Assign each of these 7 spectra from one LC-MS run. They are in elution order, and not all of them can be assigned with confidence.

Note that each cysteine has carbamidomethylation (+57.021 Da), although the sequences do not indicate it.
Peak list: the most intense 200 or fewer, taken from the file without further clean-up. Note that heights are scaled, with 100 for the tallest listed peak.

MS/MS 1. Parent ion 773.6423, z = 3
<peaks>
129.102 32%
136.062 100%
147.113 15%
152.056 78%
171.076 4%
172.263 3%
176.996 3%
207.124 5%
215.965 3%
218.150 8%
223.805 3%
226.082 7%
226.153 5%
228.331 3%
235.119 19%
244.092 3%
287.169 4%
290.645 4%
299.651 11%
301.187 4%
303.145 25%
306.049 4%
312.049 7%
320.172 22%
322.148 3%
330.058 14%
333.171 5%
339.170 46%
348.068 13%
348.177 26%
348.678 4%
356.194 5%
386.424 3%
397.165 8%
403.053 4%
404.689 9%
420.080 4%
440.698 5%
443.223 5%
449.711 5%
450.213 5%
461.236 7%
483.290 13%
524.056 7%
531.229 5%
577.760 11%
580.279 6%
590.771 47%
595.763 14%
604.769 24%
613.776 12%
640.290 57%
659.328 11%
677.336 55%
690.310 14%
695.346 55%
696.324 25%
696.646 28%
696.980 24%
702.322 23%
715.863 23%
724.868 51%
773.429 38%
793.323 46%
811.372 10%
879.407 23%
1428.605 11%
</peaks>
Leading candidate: YRPGYSSS[+79.9663]STSAAMPHSSS[+79.9663]AK (confidence 0.15); alternatively YRPGYSSSSTS[+79.9663]AAMPHSSS[+79.9663]AK (confidence 0.15); alternatively YRPGYSSSS[+79.9663]TSAAMPHSSS[+79.9663]AK (confidence 0.10); alternatively YRPGYSSS[+79.9663]STSAAMPHS[+79.9663]SSAK (confidence 0.10)
Interpreted peaks, taking the likeliest candidate: y1-H2O (129.10), y1 (147.11), y2 (218.15), y3-H3PO4 (287.17), y6-H3PO4^2 (299.65), b2-NH3 (303.15), b2 (320.17), y7-H3PO4^2 (348.18), y7-H3PO4^2 M+1 (348.68), y7^2 (397.17), b8-H3PO4^2 (440.70), y5-H3PO4 (461.24), b12-H3PO4^2 (613.78), y7-H3PO4 (695.35), y7 (793.32), b7 (811.37)

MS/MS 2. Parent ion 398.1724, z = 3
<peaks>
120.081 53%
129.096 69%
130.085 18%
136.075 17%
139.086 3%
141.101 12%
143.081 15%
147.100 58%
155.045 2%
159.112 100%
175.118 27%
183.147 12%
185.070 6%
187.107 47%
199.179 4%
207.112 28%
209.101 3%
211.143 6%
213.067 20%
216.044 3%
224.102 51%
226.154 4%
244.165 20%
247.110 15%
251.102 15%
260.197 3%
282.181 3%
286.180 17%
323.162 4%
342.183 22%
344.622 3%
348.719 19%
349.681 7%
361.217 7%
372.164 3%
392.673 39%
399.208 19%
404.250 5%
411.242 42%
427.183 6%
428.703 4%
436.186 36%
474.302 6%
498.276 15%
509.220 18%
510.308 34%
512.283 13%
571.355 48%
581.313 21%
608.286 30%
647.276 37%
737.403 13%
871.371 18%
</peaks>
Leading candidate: SSFSHY[+79.9663]SGLK (confidence 0.99)
PTMs: phosphorylation on Y6 | From protein: SERPINE1 mRNA-binding protein 1 (SERBP1, Q8NC51)
Interpreted peaks: Imm-F (120.08), y1-NH3 (130.09), Imm-Y (136.08), y3^2 (159.11), Imm-Y(ph) (216.04), y2 (260.20), internal-FSH (372.16), y6^2 (392.67), y4 (404.25), y7-H2O^2 (427.18), y7^2 (436.19), y5 (647.28), y7 (871.37)

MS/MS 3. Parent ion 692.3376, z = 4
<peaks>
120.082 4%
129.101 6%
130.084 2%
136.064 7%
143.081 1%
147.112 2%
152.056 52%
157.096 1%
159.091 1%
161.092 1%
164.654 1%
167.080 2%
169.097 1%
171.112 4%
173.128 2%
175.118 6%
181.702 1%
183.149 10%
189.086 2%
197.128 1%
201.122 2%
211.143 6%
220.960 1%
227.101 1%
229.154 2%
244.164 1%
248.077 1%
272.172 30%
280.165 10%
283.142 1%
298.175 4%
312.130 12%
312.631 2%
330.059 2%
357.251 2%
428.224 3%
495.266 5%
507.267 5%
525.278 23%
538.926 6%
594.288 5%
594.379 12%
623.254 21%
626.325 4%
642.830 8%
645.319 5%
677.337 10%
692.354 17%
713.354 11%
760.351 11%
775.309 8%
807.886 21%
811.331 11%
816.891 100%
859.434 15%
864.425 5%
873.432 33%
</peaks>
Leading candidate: LGTLAQLHASHCLDDLPLSTPSS[+79.9663]PR (confidence 0.75); alternatively LGTLAQLHASHCLDDLPLSTPS[+79.9663]SPR (confidence 0.15)
From protein: Zinc finger FYVE domain-containing protein 26 (ZFYVE26, Q68DK2)
Interpreted peaks, taking the likeliest candidate: internal-ST-CO (161.09), b2 (171.11), internal-LS-CO (173.13), y1 (175.12), internal-LP-CO (183.15), internal-ST (189.09), internal-LS (201.12), internal-LP (211.14), a3 (244.16), y2 (272.17), internal-PLS-H2O (280.17), internal-PLS (298.18), y5^2 (312.13), y5^2 M+1 (312.63), y4-H3PO4 (428.22), y5-H3PO4 (525.28), y5 (623.25), y6-H3PO4 (626.33), b12^2 (645.32), y7-H3PO4 (713.35), b15-H2O^2 (807.89), y7 (811.33), b15^2 (816.89), b16-H2O^2 (864.43), b16^2 (873.43)

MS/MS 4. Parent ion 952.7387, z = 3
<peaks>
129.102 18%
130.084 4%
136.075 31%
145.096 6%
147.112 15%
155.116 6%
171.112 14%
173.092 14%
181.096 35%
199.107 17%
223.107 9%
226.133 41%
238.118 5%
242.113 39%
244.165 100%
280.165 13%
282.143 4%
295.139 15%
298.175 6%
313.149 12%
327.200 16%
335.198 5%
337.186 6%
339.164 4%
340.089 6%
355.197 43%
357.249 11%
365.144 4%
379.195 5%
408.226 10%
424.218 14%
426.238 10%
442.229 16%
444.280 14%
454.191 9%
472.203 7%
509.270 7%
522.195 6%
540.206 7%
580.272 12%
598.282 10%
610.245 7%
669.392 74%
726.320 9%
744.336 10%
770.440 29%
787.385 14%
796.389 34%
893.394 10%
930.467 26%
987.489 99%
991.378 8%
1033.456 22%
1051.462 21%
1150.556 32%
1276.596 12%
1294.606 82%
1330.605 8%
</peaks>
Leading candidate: TAS[+79.9663]ISSS[+79.9663]PSEGTPTVGSYGCTPQSLPK (confidence 0.50); alternatively TAS[+79.9663]ISSSPSEGT[+79.9663]PTVGSYGCTPQSLPK (confidence 0.20); alternatively TAS[+79.9663]ISSSPS[+79.9663]EGTPTVGSYGCTPQSLPK (confidence 0.10); alternatively TAS[+79.9663]ISS[+79.9663]SPSEGTPTVGSYGCTPQSLPK (confidence 0.05)
From protein: La-related protein 1 (LARP1, Q6PKG0)
Interpreted peaks, taking the likeliest candidate: y1-H2O (129.10), y1-NH3 (130.08), Imm-Y (136.08), a2 (145.10), y1 (147.11), internal-TP-CO (171.11), b2 (173.09), internal-TP-H2O (181.10), internal-TP (199.11), b3-H3PO4 (242.11), y2 (244.17), internal-PTV-H2O (280.17), internal-PQS-H2O (295.14), internal-PTV (298.18), internal-PQS (313.15), y6^2 (335.20), b3 (340.09), b4-H3PO4 (355.20), y3 (357.25), internal-GSYG (365.14), b5-H3PO4 (442.23), y4 (444.28), internal-PSEGT (472.20), b5-H2O (522.20), b5 (540.21), y6 (669.39), y7 (770.44), y15-H2O^2 (787.39), y15^2 (796.39), y8 (930.47), y9 (987.49), y10 (1150.56), y12-H2O (1276.60), y12 (1294.61)

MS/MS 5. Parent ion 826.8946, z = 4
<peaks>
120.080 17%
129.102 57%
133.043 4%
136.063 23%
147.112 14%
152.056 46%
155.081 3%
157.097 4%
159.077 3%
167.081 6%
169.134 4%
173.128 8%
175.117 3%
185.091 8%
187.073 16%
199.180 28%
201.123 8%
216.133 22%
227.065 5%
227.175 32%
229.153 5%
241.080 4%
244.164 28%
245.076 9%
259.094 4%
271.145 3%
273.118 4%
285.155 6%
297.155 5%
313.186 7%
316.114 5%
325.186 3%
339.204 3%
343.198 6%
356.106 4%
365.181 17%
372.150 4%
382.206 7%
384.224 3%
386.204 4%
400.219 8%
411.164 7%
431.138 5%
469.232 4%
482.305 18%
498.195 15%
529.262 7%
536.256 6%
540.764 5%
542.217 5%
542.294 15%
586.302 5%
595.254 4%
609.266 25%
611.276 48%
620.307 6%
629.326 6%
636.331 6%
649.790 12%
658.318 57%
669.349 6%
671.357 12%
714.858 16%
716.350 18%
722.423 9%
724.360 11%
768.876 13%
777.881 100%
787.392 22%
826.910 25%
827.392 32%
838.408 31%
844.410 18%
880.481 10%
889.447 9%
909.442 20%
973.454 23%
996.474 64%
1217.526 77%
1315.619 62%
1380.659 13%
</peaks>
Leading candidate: KVDAQSSAGEEDVLLSKS[+79.9663]PSSLSANIISS[+79.9663]PK (confidence 0.65); alternatively KVDAQSSAGEEDVLLS[+79.9663]KSPSSLSANIISS[+79.9663]PK (confidence 0.20); alternatively KVDAQSSAGEEDVLLSKSPS[+79.9663]SLSANIISS[+79.9663]PK (confidence 0.10); alternatively KVDAQSSAGEEDVLLSKSPSS[+79.9663]LSANIISS[+79.9663]PK (confidence 0.05)
From protein: Ubiquitin carboxyl-terminal hydrolase 32 (USP32, Q8NFA0)
Interpreted peaks, taking the likeliest candidate: y1-H2O (129.10), y1 (147.11), y3-H3PO4^2 (157.10), internal-SA (159.08), internal-PS-H2O (167.08), internal-LS-CO (173.13), internal-PS (185.09), internal-LL-CO (199.18), internal-LS (201.12), internal-SK (216.13), internal-ED-H2O (227.07), internal-LL (227.18), internal-EE-H2O (241.08), y2 (244.16), internal-ED (245.08), internal-EE (259.09), internal-SAN (273.12), y3-H3PO4 (313.19), internal-GEE (316.11), b3-H2O (325.19), b3 (343.20), internal-LSAN (386.20), y4-H3PO4 (400.22), y3 (411.16), internal-GEED (431.14), y4 (498.20), b5 (542.29), b12^2 (609.27), y5 (611.28), b6 (629.33), b13-H2O^2 (649.79), b7 (716.35), y6 (724.36), b8 (787.39), y7 (838.41), b9 (844.41), y17-H3PO4^2 (889.45), y8 (909.44), b10 (973.45), y9 (996.47), b12 (1217.53), y13 (1380.66)

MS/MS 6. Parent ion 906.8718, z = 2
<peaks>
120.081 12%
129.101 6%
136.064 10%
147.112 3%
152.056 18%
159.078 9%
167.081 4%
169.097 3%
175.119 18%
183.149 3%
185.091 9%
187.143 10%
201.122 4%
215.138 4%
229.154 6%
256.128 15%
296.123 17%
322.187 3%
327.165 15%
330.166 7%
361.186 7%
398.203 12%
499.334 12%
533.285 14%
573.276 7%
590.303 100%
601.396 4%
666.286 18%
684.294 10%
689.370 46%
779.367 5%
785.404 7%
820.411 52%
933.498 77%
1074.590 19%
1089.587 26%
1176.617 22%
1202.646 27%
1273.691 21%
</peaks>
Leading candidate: GTGS[+79.9663]S[+79.9663]SSGVLMVGPNFR (confidence 0.35); alternatively GTGS[+79.9663]SS[+79.9663]SGVLMVGPNFR (confidence 0.30); alternatively GTGSS[+79.9663]S[+79.9663]SGVLMVGPNFR (confidence 0.20)
From protein: Casein kinase I isoform gamma-3 (CSNK1G3, Q9Y6M4)
Interpreted peaks, taking the likeliest candidate: Imm-F (120.08), b2 (159.08), y1 (175.12), y2 (322.19), y4 (533.29), y5-NH3 (573.28), y5 (590.30), y6 (689.37), y7 (820.41), y8 (933.50), y10 (1089.59), y11 (1176.62)

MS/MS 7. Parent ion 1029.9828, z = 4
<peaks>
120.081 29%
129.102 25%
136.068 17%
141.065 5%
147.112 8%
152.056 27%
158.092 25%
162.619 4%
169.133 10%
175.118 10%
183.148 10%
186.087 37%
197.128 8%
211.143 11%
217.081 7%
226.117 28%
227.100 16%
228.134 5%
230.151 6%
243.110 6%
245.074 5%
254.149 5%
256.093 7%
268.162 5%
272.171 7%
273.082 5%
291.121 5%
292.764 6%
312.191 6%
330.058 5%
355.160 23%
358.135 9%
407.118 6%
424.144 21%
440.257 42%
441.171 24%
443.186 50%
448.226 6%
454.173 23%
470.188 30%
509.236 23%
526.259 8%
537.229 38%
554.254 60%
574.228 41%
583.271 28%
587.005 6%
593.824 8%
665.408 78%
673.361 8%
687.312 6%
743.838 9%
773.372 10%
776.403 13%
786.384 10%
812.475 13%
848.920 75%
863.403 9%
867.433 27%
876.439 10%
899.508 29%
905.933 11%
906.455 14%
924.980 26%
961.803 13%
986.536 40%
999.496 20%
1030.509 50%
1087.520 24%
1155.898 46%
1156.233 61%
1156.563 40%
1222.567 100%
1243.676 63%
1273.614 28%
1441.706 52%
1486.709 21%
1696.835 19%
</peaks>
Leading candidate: NAGDT[+79.9663]LPQEDLPLTKPEMFENPLY[+79.9663]GSLSSFPKPAPR (confidence 0.90); alternatively NAGDTLPQEDLPLT[+79.9663]KPEMFENPLY[+79.9663]GSLSSFPKPAPR (confidence 0.05)
PTMs: phosphorylation on T5 and phosphorylation on Y24 | From protein: Phosphatidylinositol 3,4,5-trisphosphate 5-phosphatase 1 (INPP5D, Q92835)
Interpreted peaks, taking the likeliest candidate: Imm-F (120.08), a2 (158.09), y1 (175.12), internal-LP-CO (183.15), b2 (186.09), internal-LP (211.14), internal-ED-CO (217.08), internal-PQ (226.12), internal-PE (227.10), internal-TK (230.15), b3 (243.11), internal-ED (245.07), y2 (272.17), internal-PLT (312.19), internal-PQE (355.16), b4 (358.14), y4 (440.26), b5-H3PO4 (441.17), internal-PLY[+79.9663] (454.17), internal-PQED (470.19), b6-H3PO4 (554.25), internal-PQEDL (583.27), y11^2 (593.82), y6 (665.41), y7 (812.48), y15^2 (848.92), y8 (899.51), y16^2 (905.93), y25^3 (961.80), y9 (986.54), y26^3 (999.50), y30^3 (1155.90), y30^3 M+1 (1156.23), y30^3 M+2 (1156.56), y21^2 (1222.57), y12 (1243.68), y13 (1486.71), y15 (1696.84)

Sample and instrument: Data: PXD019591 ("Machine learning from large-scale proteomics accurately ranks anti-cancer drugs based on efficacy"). Sample species: Homo sapiens. Recorded for this sample: material: cancer cell line. Cleaved with trypsin. The mass spectrometer was Q Exactive Plus.